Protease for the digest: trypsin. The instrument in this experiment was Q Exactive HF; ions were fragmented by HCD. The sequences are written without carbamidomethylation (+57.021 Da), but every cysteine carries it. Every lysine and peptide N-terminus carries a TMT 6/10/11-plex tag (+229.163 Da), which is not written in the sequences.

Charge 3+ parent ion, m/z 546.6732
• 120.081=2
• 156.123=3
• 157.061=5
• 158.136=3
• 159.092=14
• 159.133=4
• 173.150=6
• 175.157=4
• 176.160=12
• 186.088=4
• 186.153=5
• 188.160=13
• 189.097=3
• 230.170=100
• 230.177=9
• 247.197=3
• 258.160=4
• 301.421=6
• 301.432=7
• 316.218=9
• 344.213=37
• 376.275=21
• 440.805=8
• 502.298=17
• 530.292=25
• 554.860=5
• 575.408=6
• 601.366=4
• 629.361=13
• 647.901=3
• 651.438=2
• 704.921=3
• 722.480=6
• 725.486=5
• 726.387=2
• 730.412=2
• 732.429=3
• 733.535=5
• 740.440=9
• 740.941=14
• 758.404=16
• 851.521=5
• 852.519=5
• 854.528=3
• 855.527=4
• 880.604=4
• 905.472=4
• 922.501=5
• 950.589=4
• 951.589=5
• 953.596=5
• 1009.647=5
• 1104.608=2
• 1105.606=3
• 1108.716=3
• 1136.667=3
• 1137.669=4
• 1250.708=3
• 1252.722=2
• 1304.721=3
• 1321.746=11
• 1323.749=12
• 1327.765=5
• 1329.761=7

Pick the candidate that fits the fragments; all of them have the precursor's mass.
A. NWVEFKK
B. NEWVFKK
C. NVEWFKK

A, sequence NWVEFKK. Matching the b and y ions to the spectrum gives 13 for A, 8 for B and 8 for C.

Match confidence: 99%
Marked peaks: 230.17 is intact tag, 344.21 is b1, 530.29 is b2, 376.28 is y1, 502.30 is a2, 758.40 is b4, 159.09 is Imm-W, 629.36 is b3, 316.22 is a1, 440.81 is y3 2+, 1009.65 is y4, 733.54 is y2, 554.86 is y5 2+, 905.47 is b5, 601.37 is a3, 880.60 is y3, 1108.72 is y5, 647.90 is y6 2+, 120.08 is Imm-F, 730.41 is a4